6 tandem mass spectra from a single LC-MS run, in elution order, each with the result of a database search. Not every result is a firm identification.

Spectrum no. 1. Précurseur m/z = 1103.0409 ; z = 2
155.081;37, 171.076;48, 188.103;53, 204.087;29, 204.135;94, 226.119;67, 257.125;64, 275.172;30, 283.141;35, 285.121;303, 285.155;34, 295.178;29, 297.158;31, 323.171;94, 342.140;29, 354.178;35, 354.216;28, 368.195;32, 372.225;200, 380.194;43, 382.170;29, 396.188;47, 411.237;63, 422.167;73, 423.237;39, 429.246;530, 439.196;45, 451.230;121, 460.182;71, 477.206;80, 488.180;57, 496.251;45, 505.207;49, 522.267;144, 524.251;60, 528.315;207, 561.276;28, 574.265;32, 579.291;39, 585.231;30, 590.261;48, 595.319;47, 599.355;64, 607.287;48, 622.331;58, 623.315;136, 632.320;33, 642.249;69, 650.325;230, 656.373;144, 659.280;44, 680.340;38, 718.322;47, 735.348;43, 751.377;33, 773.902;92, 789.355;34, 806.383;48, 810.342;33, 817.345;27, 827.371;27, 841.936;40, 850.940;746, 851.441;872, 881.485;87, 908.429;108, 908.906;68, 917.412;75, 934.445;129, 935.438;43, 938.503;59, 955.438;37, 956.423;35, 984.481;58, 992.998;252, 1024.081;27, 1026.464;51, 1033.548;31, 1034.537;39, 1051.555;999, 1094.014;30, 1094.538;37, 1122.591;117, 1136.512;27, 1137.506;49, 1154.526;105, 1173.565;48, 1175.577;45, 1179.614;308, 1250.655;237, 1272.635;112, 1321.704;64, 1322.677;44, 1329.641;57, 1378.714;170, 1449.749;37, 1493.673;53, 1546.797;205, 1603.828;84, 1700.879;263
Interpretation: GYP(ox)GNPGPAGAAGAP(ox)GPQGAVGPAGK
How sure: medium, 70%
Marked peaks: 155.081 = int(PG); 171.076 = int(P(ox)G); 204.135 = y2; 226.119 = int(PQ); 257.125 = int(QGA); 275.172 = y3; 283.141 = int(GPQ); 285.121 = int(P(ox)GN); 285.155 = int(GAVG); 297.158 = int(PAGA); 323.171 = int(PGPA); 354.178 = int(PQGA); 354.216 = y4-H2O; 368.195 = int(PAGAA); 372.225 = y4; 380.194 = int(PGPAG); 382.170 = int(P(ox)GNP); 396.188 = int(P(ox)GPQ); 429.246 = y5; 439.196 = int(P(ox)GNPG); 451.230 = int(PGPAGA); 488.180 = b5-NH3; 505.207 = b5; 524.251 = int(P(ox)GPQGA); 528.315 = y6; 585.231 = b6-NH3; 599.355 = y7; 642.249 = b7-NH3; 656.373 = y8; 659.280 = b7; 773.902 = y19 2+; 810.342 = b9-NH3; 827.371 = b9; 850.940 = y21 2+; 851.441 = y21 2+ isotope; 881.485 = y10; 938.503 = y11; 955.438 = b11; 984.481 = y24-NH3 2+; 992.998 = y24 2+; 1026.464 = b12; 1034.537 = y12-NH3; 1051.555 = y12; 1094.538 = precursor-NH3 2+; 1122.591 = y13; 1136.512 = b14-H2O; 1137.506 = b14-NH3; 1154.526 = b14; 1179.614 = y14; 1250.655 = y15; 1321.704 = y16; 1378.714 = y17; 1449.749 = y18; 1546.797 = y19; 1603.828 = y20; 1700.879 = y21

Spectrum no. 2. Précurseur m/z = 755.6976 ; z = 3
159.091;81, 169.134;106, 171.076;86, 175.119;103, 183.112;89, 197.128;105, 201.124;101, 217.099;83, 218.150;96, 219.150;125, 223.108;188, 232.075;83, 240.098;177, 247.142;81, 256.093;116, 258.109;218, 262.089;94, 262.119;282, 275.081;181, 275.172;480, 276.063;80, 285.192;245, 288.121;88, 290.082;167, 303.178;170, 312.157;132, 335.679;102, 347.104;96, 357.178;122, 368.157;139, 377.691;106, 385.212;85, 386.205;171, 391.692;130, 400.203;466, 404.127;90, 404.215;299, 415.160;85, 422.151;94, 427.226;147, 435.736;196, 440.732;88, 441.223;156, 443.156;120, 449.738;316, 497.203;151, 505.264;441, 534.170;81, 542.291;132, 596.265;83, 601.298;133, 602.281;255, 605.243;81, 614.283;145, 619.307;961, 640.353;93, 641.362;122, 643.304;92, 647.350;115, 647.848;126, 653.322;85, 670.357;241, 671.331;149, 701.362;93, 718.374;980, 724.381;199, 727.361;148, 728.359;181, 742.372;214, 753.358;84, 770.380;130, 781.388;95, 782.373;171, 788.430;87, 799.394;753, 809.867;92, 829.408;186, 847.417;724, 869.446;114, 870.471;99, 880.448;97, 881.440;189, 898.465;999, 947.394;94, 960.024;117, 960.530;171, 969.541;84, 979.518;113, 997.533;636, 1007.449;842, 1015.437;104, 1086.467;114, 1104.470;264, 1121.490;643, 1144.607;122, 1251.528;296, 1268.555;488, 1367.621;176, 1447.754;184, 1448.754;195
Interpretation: (cam)-VKEQQEVVFNC(cam)EVNTEGAK
How sure: medium, 65%
Other possibilities: VK(cam)EQQEVVFNC(cam)EVNTEGAK, very low, 10%
The doubt is over which residue is modified.
Marked peaks, taking the likeliest candidate: 201.124 = y2-NH3; 218.150 = y2; 219.150 = int(VF-CO); 240.098 = int(EQ-H2O); 247.142 = int(VF); 258.109 = int(EQ); 262.119 = int(FN); 275.081 = int(NC(cam)); 275.172 = y3; 285.192 = b2; 288.121 = int(TEG); 290.082 = int(C(cam)E); 335.679 = b5 2+; 357.178 = int(QEV); 386.205 = y4-H2O; 391.692 = b6-NH3 2+; 400.203 = b6 2+; 404.127 = int(NC(cam)E); 404.215 = y4; 422.151 = int(FNC(cam)); 440.732 = b7-H2O 2+; 441.223 = b7-NH3 2+; 449.738 = b7 2+; 505.264 = y5; 542.291 = b4; 601.298 = y6-H2O; 602.281 = y6-NH3; 619.307 = y6; 653.322 = b5-NH3; 670.357 = b5; 718.374 = y7; 781.388 = b6-H2O; 782.373 = b6-NH3; 799.394 = b6; 829.408 = y8-H2O; 847.417 = y8; 870.471 = a7; 880.448 = b7-H2O; 881.440 = b7-NH3; 898.465 = b7; 969.541 = a8; 979.518 = b8-H2O; 997.533 = b8; 1007.449 = y9; 1104.470 = y10-NH3; 1121.490 = y10; 1144.607 = b9; 1251.528 = y11-NH3; 1268.555 = y11; 1367.621 = y12

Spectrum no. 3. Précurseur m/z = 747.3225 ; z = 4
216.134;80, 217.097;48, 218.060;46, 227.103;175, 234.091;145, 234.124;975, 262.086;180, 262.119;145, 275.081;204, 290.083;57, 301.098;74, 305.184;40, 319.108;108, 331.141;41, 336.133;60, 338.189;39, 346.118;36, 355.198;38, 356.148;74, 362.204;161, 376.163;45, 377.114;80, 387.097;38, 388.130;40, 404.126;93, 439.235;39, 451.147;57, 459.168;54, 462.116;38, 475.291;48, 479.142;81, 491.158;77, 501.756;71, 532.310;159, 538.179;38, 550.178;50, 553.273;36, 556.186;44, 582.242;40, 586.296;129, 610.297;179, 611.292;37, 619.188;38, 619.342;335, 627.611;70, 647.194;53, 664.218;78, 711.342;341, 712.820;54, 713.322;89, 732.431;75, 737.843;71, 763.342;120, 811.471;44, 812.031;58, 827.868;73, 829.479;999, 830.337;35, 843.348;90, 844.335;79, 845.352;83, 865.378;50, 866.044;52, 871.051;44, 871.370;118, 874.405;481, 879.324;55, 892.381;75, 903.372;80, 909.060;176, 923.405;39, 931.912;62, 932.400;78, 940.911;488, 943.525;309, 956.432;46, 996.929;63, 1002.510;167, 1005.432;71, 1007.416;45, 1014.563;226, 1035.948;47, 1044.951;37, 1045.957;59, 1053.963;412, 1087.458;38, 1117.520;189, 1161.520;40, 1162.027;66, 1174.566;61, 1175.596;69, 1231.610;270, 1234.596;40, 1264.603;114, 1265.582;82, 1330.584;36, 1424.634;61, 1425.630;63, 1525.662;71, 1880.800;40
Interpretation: (cam)-GFNC(cam)ESKPEPEETC(cam)FDKYTGNTYR
How sure: low, 60%
Marked peaks: 216.134 = int(SK); 227.103 = int(PE); 234.091 = int(TC(cam)-CO); 234.124 = a2; 262.086 = int(TC(cam)); 262.119 = b2; 275.081 = int(NC(cam)); 290.083 = int(C(cam)E); 338.189 = y2; 355.198 = int(KPE); 356.148 = int(EPE); 376.163 = b3; 377.114 = int(C(cam)ES); 404.126 = int(NC(cam)E); 439.235 = y3; 491.158 = int(NC(cam)ES); 501.756 = y8 2+; 553.273 = y4; 582.242 = int(PEPEE); 610.297 = y5; 627.611 = y15 3+; 711.342 = y6; 712.820 = y11 2+; 713.322 = y11 2+ isotope; 763.342 = y12 2+; 827.868 = y13 2+; 871.051 = y21 3+; 874.405 = y7; 892.381 = y14 2+; 909.060 = y22 3+; 931.912 = y15-H2O 2+; 932.400 = y15-NH3 2+; 940.911 = y15 2+; 996.929 = y16-NH3 2+; 1002.510 = y8; 1005.432 = y16 2+; 1044.951 = y17-H2O 2+; 1053.963 = y17 2+; 1117.520 = y9; 1161.520 = y19 2+; 1162.027 = y19 2+ isotope; 1264.603 = y10; 1424.634 = y11; 1425.630 = y11 isotope; 1525.662 = y12; 1880.800 = y15

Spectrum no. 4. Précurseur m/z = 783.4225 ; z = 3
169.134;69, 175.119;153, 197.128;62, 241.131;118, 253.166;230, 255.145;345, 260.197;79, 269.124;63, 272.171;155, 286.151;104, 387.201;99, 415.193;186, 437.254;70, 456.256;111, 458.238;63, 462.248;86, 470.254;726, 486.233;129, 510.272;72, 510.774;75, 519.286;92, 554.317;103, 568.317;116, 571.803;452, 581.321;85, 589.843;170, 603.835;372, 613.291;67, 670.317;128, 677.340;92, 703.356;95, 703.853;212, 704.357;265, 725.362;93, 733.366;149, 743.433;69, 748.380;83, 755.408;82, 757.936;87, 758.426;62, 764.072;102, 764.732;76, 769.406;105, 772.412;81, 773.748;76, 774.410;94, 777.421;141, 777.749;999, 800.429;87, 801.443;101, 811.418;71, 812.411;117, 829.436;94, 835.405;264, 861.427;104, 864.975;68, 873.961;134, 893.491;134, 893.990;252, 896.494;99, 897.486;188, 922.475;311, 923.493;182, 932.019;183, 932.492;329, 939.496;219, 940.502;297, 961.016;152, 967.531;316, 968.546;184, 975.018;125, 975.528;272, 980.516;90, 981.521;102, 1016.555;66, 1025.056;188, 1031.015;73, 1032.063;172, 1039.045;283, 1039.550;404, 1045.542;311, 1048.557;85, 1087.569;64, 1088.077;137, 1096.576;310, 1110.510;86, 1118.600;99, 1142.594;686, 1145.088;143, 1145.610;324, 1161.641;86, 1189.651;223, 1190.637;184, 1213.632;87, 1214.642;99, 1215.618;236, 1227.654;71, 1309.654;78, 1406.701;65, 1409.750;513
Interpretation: REEAPSLRPVAPPISAGGYQPR
How sure: high, 99%
Monoisotopic mass: 2347.2397 Da
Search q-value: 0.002
Order taken from the database: P5-S6, L7-R8, P9-V10, P13-I14
Marked peaks: 169.134 = int(PV-CO); 175.119 = y1; 197.128 = int(PV); 255.145 = y2-NH3; 269.124 = b2-NH3; 272.171 = y2; 286.151 = b2; 387.201 = a3; 415.193 = b3; 458.238 = a4; 470.254 = b8 2+; 486.233 = b4; 510.272 = b9-NH3 2+; 510.774 = b9-NH3 2+ isotope; 568.317 = b10 2+; 571.803 = y11 2+; 603.835 = b11 2+; 670.317 = b6; 677.340 = y6; 748.380 = y7; 777.421 = precursor-H2O 3+; 777.749 = precursor-NH3 3+; 835.405 = y8; 864.975 = b17 2+; 893.491 = b18 2+; 893.990 = b18 2+ isotope; 922.475 = b8-NH3; 923.493 = y18-NH3 2+; 932.019 = y18 2+; 939.496 = b8; 967.531 = y19 2+; 975.018 = b19 2+; 975.528 = b19 2+ isotope; 1032.063 = y20 2+; 1039.045 = b20 2+; 1039.550 = b20 2+ isotope; 1045.542 = y10; 1087.569 = b21 2+; 1088.077 = y21-NH3 2+; 1096.576 = y21 2+; 1118.600 = b10-NH3; 1142.594 = y11; 1189.651 = b11-NH3; 1213.632 = y12; 1214.642 = y12 isotope; 1409.750 = y14

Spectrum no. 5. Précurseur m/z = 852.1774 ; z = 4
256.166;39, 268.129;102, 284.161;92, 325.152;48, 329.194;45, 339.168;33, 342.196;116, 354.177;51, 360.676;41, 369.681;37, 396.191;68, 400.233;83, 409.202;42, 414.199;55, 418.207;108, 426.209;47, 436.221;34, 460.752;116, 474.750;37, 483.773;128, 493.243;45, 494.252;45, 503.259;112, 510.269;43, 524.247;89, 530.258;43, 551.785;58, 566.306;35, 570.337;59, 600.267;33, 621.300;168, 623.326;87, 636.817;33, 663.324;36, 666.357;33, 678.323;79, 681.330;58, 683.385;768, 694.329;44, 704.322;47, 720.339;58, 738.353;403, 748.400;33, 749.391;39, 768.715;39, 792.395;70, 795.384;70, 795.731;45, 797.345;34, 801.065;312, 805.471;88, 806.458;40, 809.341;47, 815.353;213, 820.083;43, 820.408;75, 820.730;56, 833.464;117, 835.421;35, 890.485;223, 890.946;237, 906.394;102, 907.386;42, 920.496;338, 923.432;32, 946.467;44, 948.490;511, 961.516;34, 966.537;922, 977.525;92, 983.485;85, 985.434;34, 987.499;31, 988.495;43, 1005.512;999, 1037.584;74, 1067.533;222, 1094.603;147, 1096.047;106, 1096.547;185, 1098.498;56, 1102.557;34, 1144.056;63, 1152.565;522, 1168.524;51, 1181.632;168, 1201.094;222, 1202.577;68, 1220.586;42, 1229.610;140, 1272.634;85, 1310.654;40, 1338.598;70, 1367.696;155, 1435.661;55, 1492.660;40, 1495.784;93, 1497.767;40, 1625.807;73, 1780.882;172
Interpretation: DGPRGPTGPIGPP(ox)GPAGQP(ox)GDKGESGAP(ox)GLP(ox)GIAGPR
How sure: medium, 75%
Marked peaks: 268.129 = int(GPP(ox)); 284.161 = int(P(ox)GL); 325.152 = int(GPP(ox)G); 329.194 = y3; 339.168 = int(P(ox)GPA); 342.196 = y7 2+; 354.177 = int(PAGQ); 360.676 = b8-H2O 2+; 369.681 = b8 2+; 396.191 = int(P(ox)GPAG); 400.233 = y4; 409.202 = b9-H2O 2+; 414.199 = int(P(ox)GDK); 418.207 = b9 2+; 426.209 = b4; 436.221 = int(PP(ox)GPA); 474.750 = b10 2+; 483.773 = y10 2+; 493.243 = int(PP(ox)GPAG); 494.252 = b11-H2O 2+; 503.259 = b11 2+; 524.247 = int(P(ox)GPAGQ); 551.785 = b12 2+; 566.306 = int(PRGPTG); 570.337 = y6; 600.267 = int(P(ox)GDKGE); 636.817 = b14 2+; 663.324 = b7-H2O; 666.357 = y7-NH3; 681.330 = b7; 683.385 = y7; 720.339 = b8-H2O; 738.353 = b8; 748.400 = y16 2+; 768.715 = y25 3+; 801.065 = y26 3+; 890.946 = y19 2+; 920.496 = a10; 946.467 = y20-NH3 2+; 948.490 = b10; 966.537 = y10; 983.485 = y21 2+; 987.499 = b11-H2O; 988.495 = b11-NH3; 1005.512 = b11; 1037.584 = y11; 1067.533 = y23 2+; 1094.603 = y12; 1096.047 = y24 2+; 1096.547 = y24 2+ isotope; 1102.557 = b12; 1144.056 = y25-NH3 2+; 1152.565 = y25 2+; 1181.632 = y13; 1201.094 = y26 2+; 1220.586 = b27 2+; 1229.610 = y27 2+; 1272.634 = b14; 1367.696 = y15; 1495.784 = y16; 1625.807 = b18; 1780.882 = y19

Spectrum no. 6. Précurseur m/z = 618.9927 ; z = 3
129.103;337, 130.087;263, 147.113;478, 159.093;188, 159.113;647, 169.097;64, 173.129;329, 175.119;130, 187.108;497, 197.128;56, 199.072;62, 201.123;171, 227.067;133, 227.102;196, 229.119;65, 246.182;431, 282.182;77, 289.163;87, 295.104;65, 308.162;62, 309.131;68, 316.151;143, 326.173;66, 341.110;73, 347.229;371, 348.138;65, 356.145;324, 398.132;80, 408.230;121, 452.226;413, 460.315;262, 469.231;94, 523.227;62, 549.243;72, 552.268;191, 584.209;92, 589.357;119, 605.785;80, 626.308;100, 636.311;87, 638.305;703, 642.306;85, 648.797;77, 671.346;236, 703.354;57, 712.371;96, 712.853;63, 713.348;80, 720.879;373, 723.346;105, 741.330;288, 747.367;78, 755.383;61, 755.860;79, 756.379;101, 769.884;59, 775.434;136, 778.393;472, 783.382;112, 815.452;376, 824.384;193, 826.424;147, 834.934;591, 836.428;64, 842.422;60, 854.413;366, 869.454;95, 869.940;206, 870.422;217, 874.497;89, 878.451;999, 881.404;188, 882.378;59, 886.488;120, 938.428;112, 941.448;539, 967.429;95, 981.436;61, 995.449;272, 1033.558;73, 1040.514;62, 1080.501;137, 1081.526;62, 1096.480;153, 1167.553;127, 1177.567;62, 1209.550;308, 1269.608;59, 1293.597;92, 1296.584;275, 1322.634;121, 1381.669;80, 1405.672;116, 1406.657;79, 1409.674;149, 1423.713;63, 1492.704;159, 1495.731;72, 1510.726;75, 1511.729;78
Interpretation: VSLDVNH(cam)FAPEELTVK
How sure: medium, 75%
Marked peaks: 129.103 = y1-H2O; 130.087 = y1-NH3; 147.113 = y1; 159.113 = a2; 169.097 = b2-H2O; 173.129 = int(SL-CO); 187.108 = b2; 201.123 = int(SL); 227.102 = int(PE); 229.119 = int(LD); 246.182 = y2; 282.182 = b3-H2O; 309.131 = int(NH(cam)); 316.151 = int(SLD); 347.229 = y3; 356.145 = int(PEE); 408.230 = y7 2+; 460.315 = y4; 469.231 = int(PEEL); 523.227 = int(DVNH(cam)); 589.357 = y5; 671.346 = y11 2+; 712.371 = y12-NH3 2+; 720.879 = y12 2+; 769.884 = y13-NH3 2+; 778.393 = y13 2+; 815.452 = y7; 826.424 = y14-NH3 2+; 834.934 = y14 2+; 869.940 = y15-NH3 2+; 878.451 = y15 2+; 886.488 = y8; 1033.558 = y9; 1040.514 = b9; 1423.713 = y12-NH3

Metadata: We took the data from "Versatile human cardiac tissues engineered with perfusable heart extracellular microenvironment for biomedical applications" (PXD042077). The sample under study is from Sus scrofa domesticus. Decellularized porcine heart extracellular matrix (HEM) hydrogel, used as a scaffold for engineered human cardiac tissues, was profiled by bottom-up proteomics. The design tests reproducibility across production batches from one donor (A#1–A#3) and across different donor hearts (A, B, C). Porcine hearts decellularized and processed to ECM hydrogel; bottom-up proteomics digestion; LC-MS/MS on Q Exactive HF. The sample: material: decellularized heart extracellular matrix hydrogel. Digestion of the proteins employed trypsin. Mass spectrometer Q Exactive HF, fragmentation HCD.